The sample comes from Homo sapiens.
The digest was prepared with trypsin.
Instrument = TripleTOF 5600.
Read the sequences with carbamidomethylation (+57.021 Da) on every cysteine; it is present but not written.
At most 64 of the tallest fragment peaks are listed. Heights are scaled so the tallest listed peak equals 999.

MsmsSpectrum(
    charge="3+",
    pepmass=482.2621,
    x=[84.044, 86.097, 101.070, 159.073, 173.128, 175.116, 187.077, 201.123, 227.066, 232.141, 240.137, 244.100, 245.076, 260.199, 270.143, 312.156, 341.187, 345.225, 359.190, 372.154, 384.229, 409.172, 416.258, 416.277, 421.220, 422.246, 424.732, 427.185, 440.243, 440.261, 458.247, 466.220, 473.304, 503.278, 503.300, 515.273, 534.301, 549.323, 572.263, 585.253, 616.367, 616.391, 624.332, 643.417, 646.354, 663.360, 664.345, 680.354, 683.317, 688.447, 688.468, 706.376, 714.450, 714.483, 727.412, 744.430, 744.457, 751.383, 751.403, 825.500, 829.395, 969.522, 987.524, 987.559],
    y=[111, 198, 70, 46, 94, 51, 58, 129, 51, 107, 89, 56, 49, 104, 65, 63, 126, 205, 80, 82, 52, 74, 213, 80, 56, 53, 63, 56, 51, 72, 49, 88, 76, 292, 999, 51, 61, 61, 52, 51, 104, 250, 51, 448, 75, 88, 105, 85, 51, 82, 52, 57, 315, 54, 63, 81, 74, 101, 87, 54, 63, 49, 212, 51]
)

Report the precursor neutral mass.
Mass (neutral) 1443.764 Da, computed as (m/z − 1.00728) × 3.

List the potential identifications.
ASVTVGGEQISAIGR
Confidence: confident
Also possible: none close

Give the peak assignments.
84.04 E-18 immonium, 86.10 L/I immonium, 101.07 Q immonium, 159.07 b2, 175.12 y1, 232.14 y2, 240.14 b3-18, 341.19 b4-18, 345.23 y3, 359.19 b4, 416.26 y4, 440.24 b5-18, 503.30 y5, 515.27 b6, 616.37 y6, 683.32 b8-18, 727.41 y7-17, 744.43 y7, 829.40 b9, 969.52 y10-18, 987.52 y10

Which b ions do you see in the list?
b2, b4, b6 and b9.

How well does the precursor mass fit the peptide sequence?
Referenced to the computed m/z of 482.2633, the error is -2.5 ppm.

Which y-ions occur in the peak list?
y1, y2, y3, y4, y5, y6, y7 and y10.

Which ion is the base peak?
That's y5 at m/z 503.300, in other words the last 5 residues (SAIGR), charge 1+.